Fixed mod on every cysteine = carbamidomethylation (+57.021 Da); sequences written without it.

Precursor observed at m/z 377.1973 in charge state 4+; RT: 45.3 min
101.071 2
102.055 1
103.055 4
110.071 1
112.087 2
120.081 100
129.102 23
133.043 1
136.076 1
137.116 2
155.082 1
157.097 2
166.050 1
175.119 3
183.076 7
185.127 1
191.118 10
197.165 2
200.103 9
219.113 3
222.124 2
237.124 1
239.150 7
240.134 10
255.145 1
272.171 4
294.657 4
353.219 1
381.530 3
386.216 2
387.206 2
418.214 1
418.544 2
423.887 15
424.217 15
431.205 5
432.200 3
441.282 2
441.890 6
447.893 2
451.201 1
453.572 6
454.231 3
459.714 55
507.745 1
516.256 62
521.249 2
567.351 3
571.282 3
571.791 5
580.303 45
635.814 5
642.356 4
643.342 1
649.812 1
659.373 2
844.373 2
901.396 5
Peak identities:
  175.119 y1 +R
  272.171 y2 +P
  432.200 y3 +C
  294.657 y4++ +R
  431.205 y7++ +GSE
  459.714 y8++ +G
  516.256 y9++ +I
  580.303 y10++ +K
  387.206 y10+++
  453.572 y12+++ +AQ
  219.113 b2 +FA
  255.145 y2-NH3
  571.282 y4-NH3
  844.373 y7-NH3
  901.396 y8-NH3
  451.201 y8-NH3++
  507.745 y9-NH3++
  571.791 y10-NH3++
  635.814 y11-NH3++
  386.216 b8-H2O++
  191.118 a2
  200.103 internal-AQ
  441.282 internal-AQKI
  101.071 imm(Q)
  102.055 imm(E)
  112.087 imm(R-NH3)
  120.081 imm(F)
  133.043 imm(C(cam))
Suggested sequence: FAQKIGGSERCPR
Reliability: very strong, 99%
Formula: C63H104N22O19S
Calculated mass: 1504.7569 Da
Precursor mass error: +2.1 ppm
Explained intensity: 73%
Bonds covered: 10 of 12
Organism: Homo sapiens
Order not shown by the fragments: G7-E9

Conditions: Organism of origin: Homo sapiens. Recorded for this sample: material: FFPE prostate tissue; extract: whole cell protein extract; method: super-SILAC spike-in, SAX fractionation, Q Exactive. The protease used was trypsin. Fragmentation = HCD.